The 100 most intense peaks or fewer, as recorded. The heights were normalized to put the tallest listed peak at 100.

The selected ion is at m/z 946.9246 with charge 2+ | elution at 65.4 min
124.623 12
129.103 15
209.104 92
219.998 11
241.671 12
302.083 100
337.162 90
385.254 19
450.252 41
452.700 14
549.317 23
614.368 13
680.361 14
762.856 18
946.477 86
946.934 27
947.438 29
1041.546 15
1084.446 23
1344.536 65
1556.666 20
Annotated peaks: 129.103 -> y(1)-H2O, 209.104 -> b(2), 337.162 -> b(3), 450.252 -> b(4), 549.317 -> b(5), 680.361 -> b(6), 1084.446 -> y(8), 1344.536 -> y(10), 1556.666 -> y(12)
Likeliest peptide: AHQLVMEGYNWC[+57.0215]QEK
Probability: 0.90
Alternatives: -
PTMs: carbamidomethylation on C12
Formula: C82H121N23O25S2
Mass error: +0.1 ppm
Intensity explained: 52%
Observed mass: 1891.835 Da
Stretches of unproven order: A1-H2, G8-K15

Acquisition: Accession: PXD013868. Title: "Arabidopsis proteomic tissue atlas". Species of origin: Arabidopsis thaliana. Sample conditions: strain: Columbia-0; genotype: wild type. Enzymatic digestion was performed using trypsin. The spectra come from Q Exactive HF, and fragmentation was by HCD.